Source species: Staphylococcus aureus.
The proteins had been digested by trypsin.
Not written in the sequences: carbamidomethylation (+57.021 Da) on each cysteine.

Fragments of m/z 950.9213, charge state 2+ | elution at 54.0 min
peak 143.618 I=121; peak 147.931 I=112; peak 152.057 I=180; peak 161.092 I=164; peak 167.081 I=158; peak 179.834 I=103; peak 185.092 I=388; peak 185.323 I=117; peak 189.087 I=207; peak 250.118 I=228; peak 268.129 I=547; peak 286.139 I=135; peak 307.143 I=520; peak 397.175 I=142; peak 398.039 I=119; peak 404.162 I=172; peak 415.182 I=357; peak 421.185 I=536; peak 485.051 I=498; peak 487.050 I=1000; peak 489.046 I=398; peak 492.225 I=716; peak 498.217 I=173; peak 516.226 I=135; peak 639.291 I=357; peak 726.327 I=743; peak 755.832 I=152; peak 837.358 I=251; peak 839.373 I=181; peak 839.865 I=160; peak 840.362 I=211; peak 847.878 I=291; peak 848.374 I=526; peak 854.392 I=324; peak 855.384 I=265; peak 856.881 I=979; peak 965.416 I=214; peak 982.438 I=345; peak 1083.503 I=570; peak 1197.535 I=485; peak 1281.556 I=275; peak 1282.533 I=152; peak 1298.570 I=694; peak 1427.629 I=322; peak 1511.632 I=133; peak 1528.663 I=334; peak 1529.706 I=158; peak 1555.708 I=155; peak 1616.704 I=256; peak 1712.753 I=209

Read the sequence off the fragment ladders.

Precursor at m/z 950.9213 and 2+, hence neutral mass 1899.828 Da.

y ions, from the C-terminus, starting at water plus a proton (19.018):
y2 307.143: +288.125 = a gap consistent with C(+57.02) + K
y3 421.185: +114.042 = N
y4 492.225: +71.040 = A
y5 639.291: +147.066 = F
y6 726.327: +87.036 = S
y7 854.392: +128.065 = Q
y8 982.438: +128.046 = Q
y9 1083.503: +101.065 = T
y10 1197.535: +114.032 = N
y11 1298.570: +101.035 = T
y12 1427.629: +129.059 = E
y13 1528.663: +101.034 = T
y15 1712.753: +184.090 = a gap consistent with P + S
Delta (MH+ - last y): 188.08 = a gap consistent with S + T

b series, N-terminal residue first, counted from a proton (1.007):
b2 189.087: +188.080 = a gap consistent with G + M, or S + T
b3 286.139: +97.052 = P

Given the precursor mass, the b ion at 286.139 and the y ion at 1528.663 break bonds that are 87.04 apart: S

These singly charged ions give only part of the sequence: [188.080]PSTETNTQQSFAN[288.125].

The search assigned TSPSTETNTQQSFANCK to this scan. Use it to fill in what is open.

188.080: TS, 188.080 by calculation
288.125: C(+57.02)K, 288.126 by calculation
Total: 1899.827 Da calculated, 1899.828 Da from the precursor.

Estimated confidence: very high, 99%
Ions assigned:
m/z 161.092: a2
m/z 167.081: int SP-H2O
m/z 185.092: int SP
m/z 189.087: b2
m/z 268.129: b3-H2O
m/z 286.139: b3
m/z 307.143: y2
m/z 404.162: y3-NH3
m/z 415.182: int PSTE
m/z 421.185: y3
m/z 492.225: y4
m/z 639.291: y5
m/z 726.327: y6
m/z 755.832: y13-H2O(2+)
m/z 837.358: y7-NH3
m/z 847.878: y15-H2O(2+)
m/z 848.374: y15-NH3(2+)
m/z 854.392: y7
m/z 856.881: y15(2+)
m/z 965.416: y8-NH3
m/z 982.438: y8
m/z 1083.503: y9
m/z 1197.535: y10
m/z 1281.556: y11-NH3
m/z 1298.570: y11
m/z 1427.629: y12
m/z 1511.632: y13-NH3
m/z 1528.663: y13
m/z 1712.753: y15